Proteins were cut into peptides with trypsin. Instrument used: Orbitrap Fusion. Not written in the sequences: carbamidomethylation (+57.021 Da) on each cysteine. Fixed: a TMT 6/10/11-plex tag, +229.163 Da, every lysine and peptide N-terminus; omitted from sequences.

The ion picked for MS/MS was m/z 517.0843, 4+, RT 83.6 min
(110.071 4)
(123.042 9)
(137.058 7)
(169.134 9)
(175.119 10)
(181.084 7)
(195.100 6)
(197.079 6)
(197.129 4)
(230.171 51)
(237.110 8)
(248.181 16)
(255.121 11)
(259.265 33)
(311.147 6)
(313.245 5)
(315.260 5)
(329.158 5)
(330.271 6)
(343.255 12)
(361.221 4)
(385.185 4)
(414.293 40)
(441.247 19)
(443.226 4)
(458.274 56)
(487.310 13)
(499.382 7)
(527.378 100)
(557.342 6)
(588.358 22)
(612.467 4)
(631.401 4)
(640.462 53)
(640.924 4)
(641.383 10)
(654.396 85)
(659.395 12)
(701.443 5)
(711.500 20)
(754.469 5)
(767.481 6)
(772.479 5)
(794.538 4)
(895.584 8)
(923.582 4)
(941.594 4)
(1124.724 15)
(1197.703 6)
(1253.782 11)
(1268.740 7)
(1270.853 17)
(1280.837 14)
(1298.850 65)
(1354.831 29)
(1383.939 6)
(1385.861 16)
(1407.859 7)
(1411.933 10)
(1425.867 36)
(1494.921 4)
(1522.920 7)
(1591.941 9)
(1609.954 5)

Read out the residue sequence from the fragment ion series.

The precursor at m/z 517.0843, charge 4+, has a neutral mass of 2064.308 Da.

y ladder from the C-terminus, baseline water + proton = 19.018:
y1 175.119: +156.101 = R
y3 361.221: +186.102 = a mass that would fit S + V
y4 458.274: +97.053 = P
y5 557.342: +99.068 = V
y6 654.396: +97.054 = P
y7 767.481: +113.085 = L/I
y9 1253.782: +486.301 = a mass that would fit E + K(+229.16)
y10 1354.831: +101.049 = T
y11 1425.867: +71.036 = A
From the last y ion to the whole peptide (MH+): 639.45 = an open gap

With a proton (1.007) as the starting point, the b ladder from the N-terminus reads:
b1 343.255: +342.248 = L/I with the terminal +229.16
b2 414.293: +71.038 = A
b3 527.378: +113.085 = L/I
b4 640.462: +113.084 = L/I
b5 711.500: +71.038 = A
b7 941.594: +230.094 = a mass that would fit E + T, or M + V
b8 1298.850: +357.256 = K(+229.16)
b9 1411.933: +113.083 = L/I

From b 941.594, y 1253.782 and the neutral mass: 129.05 = E

Partial sequence: LALLATEKLPVP<186.102>R. Mass does not tell L from I, so L stands for either.

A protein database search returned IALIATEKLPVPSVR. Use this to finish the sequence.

186.102 Da is SV, whose residues add up to 186.100.
The whole peptide comes to 2064.308 Da, against 2064.308 measured.

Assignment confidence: 99%
Marked peaks:
175.119  y1
361.221  y3
458.274  y4
557.342  y5
654.396  y6
767.481  y7
1253.782  y9
1354.831  y10
1425.867  y11
343.255  b1
414.293  b2
527.378  b3
640.462  b4
711.500  b5
941.594  b7
1298.850  b8
1411.933  b9
441.247  y4-NH3
1407.859  y11-H2O
794.538  b6-H2O
923.582  b7-H2O
1280.837  b8-H2O
640.924  b8-H2O++
315.260  a1
499.382  a3
612.467  a4
1270.853  a8
1383.939  a9
169.134  internal PV-CO
197.129  internal PV
487.310  internal EK
588.358  internal TEK
659.395  internal ATEK
701.443  internal TEKL
230.171  tag ion